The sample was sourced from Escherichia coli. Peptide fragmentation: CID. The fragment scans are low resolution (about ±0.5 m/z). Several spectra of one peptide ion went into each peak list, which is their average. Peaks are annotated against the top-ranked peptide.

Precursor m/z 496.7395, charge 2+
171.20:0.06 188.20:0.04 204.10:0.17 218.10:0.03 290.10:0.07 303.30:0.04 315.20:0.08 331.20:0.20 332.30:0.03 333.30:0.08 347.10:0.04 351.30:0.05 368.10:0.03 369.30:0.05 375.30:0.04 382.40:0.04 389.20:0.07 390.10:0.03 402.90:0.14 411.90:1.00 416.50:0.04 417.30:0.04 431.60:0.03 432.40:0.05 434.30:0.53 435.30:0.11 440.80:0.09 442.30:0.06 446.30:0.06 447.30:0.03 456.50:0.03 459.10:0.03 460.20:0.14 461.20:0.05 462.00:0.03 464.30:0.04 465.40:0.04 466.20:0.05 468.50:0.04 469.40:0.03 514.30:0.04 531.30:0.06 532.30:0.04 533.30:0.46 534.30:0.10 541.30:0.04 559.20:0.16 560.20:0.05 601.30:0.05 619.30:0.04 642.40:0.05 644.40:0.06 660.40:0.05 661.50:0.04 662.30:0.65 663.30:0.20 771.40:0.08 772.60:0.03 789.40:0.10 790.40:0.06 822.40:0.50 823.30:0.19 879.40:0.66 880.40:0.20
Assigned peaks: 204.10 -> y2; 333.30 -> y3; 434.30 -> y4; 533.30 -> y5; 662.30 -> y6; 822.40 -> y7; 411.90 -> y7 2+; 879.40 -> y8; 171.20 -> b2; 331.20 -> b3; 460.20 -> b4; 559.20 -> b5; 660.40 -> b6; 789.40 -> b7; 315.20 -> y3-H2O; 644.40 -> y6-H2O; 402.90 -> y7-H2O 2+; 541.30 -> b5-H2O; 642.40 -> b6-H2O; 771.40 -> b7-H2O; 531.30 -> a5; 435.30 -> y4 M+1; 461.20 -> b4 M+1; 534.30 -> y5 M+1; 560.20 -> b5 M+1; 663.30 -> y6 M+1; 772.60 -> b7-H2O M+1; 790.40 -> b7 M+1; 823.30 -> y7 M+1; 880.40 -> y8 M+1
Peptide candidates: {"LGC[Carbamidomethyl]EVTEGK": "confident, 99%"}
Elemental formula: C40H69N11O16S
Calculated monoisotopic mass: 991.4644 Da
Bonds covered: 7 of 8
Source protein: Phenylalanine--tRNA ligase beta subunit (pheT, P07395)
Organism: Escherichia coli